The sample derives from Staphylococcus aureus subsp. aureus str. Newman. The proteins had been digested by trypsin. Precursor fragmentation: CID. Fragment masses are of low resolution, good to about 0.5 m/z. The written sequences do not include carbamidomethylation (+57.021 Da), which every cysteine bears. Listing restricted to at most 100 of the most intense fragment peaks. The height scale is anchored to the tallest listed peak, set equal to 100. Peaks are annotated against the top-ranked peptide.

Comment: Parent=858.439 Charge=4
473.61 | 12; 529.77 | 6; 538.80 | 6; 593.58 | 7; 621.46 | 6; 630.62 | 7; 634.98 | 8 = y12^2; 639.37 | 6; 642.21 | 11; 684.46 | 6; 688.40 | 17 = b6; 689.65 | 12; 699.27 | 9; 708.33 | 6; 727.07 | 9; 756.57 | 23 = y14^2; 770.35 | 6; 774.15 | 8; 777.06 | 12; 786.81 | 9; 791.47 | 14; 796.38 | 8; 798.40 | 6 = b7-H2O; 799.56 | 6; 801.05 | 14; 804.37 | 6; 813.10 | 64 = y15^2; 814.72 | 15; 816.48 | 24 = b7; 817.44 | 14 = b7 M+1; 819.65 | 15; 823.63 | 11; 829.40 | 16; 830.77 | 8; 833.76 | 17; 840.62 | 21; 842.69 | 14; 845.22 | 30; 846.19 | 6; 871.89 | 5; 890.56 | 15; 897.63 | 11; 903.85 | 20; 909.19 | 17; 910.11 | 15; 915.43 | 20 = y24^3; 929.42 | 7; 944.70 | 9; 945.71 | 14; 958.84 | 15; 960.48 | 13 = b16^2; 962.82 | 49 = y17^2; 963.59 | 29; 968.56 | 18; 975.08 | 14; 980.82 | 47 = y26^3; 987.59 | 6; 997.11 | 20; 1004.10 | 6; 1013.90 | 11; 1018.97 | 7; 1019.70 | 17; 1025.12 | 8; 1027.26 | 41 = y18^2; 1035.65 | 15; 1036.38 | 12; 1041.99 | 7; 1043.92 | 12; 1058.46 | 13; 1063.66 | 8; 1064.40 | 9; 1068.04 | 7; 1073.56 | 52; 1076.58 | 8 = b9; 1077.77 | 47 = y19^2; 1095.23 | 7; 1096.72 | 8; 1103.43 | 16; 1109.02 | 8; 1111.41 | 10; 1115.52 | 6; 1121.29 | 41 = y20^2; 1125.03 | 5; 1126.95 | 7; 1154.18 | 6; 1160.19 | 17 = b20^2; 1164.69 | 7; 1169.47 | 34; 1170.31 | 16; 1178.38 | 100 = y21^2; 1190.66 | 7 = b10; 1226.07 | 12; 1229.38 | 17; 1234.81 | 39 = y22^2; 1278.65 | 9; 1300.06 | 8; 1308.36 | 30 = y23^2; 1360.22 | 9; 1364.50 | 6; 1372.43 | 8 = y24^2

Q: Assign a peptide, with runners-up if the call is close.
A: QLYSPVQFINSTEWLIDQGVDHFIEIGPGK
Estimated probability: 98%

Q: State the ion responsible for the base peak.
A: mz=1178.38; ion=y21^2; description=the last 21 residues (NSTEWLIDQGVDHFIEIGPGK), charge 2+